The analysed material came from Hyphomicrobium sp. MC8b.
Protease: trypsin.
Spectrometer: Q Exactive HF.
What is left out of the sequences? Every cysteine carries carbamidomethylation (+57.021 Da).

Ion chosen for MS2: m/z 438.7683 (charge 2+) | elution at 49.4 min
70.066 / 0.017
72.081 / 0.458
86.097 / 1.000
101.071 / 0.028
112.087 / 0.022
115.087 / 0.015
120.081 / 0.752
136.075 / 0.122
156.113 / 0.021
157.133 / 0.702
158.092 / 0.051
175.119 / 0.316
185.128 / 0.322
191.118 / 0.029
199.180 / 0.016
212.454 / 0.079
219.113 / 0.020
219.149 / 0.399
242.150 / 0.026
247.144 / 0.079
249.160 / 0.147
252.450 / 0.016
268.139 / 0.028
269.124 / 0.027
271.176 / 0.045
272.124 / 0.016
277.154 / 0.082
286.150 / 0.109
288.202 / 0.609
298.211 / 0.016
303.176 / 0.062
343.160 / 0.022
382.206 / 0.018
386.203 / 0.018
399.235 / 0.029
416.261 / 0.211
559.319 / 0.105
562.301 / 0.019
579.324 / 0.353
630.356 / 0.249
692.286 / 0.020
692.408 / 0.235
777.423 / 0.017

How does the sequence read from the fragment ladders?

The uncharged mass of the precursor at m/z 438.7683 (2+) is 875.522 Da.

Starting from water plus a proton (19.018), the y series reads from the C-terminus:
y1 175.119: +156.101 = R
y2 303.176: +128.057 = Q
y3 416.261: +113.085 = L/I
y4 579.324: +163.063 = Y
y5 692.408: +113.084 = L/I
The gap from the last y ion to the whole peptide (MH+) is 184.12, which corresponds to maybe A + L/I; order not shown

b series, read from the N-terminus, beginning at a proton (1.007):
b2 185.128: +184.121 = maybe A + L/I; order not shown
b3 298.211: +113.083 = L/I

From these steps alone: {184.121}LYLQR. Leu and Ile weigh the same, so both are written L.

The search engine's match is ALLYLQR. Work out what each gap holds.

- AL: calculated 184.121, observed 184.121
Whole peptide: calculated 875.523 Da, measured 875.522.

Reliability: 0.99
Annotation: 86.097 -> L/I immonium; 157.133 -> a2; 579.324 -> y4; 185.128 -> b2; 175.119 -> y1; 692.408 -> y5; 416.261 -> y3; 249.160 -> int. LY-CO; 136.075 -> Y immonium; 286.150 -> y2-NH3; 277.154 -> int. LY; 303.176 -> y2; 158.092 -> y1-NH3; 399.235 -> y3-NH3; 101.071 -> Q immonium; 242.150 -> int. LQ; 112.087 -> R-NH3 immonium; 562.301 -> y4-NH3; 298.211 -> b3